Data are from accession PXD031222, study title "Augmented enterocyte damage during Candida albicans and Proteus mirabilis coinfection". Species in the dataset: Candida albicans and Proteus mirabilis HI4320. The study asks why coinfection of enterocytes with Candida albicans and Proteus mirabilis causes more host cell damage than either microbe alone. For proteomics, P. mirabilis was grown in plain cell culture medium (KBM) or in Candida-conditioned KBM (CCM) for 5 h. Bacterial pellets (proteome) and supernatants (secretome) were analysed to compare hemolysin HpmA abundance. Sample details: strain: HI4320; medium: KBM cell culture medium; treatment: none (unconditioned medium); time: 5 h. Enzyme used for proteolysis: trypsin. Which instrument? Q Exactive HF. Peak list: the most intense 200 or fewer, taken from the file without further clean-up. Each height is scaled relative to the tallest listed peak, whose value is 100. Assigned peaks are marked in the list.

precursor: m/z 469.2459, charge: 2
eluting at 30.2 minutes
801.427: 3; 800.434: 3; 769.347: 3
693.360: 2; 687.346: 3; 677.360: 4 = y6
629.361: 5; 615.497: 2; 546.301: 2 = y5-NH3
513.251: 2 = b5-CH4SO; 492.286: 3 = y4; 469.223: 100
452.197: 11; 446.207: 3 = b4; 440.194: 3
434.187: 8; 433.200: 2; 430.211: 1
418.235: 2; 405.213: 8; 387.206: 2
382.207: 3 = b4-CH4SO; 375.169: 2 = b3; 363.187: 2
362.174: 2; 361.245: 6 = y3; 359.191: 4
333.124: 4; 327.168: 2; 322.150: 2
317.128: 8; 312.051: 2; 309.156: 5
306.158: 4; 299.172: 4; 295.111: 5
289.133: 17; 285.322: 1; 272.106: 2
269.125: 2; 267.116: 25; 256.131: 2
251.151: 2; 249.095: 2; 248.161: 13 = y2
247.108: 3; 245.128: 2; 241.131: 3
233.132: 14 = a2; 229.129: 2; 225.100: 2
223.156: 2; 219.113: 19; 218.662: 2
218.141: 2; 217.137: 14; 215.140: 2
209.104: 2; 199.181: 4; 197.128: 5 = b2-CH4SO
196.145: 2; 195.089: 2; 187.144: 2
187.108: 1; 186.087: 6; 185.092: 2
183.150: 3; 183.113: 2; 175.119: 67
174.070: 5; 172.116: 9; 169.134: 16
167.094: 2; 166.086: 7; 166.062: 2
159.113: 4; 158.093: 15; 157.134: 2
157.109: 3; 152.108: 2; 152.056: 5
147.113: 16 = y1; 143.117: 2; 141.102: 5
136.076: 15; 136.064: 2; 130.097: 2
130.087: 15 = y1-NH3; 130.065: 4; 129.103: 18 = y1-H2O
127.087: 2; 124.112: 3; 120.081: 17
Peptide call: M(ox)INAMITK
Estimated confidence: fairly high, 85%
Could also be: none close
Modifications: oxidation on M1 | Precursor error: -0.0 ppm | Share of listed intensity explained: 17% | Bonds covered: 6 of 7 | Source protein: Undecaprenyl-phosphate 4-deoxy-4-formamido-L-arabinose transferase (arnC, B4ETL6) | Precursor neutral mass: 936.477 Da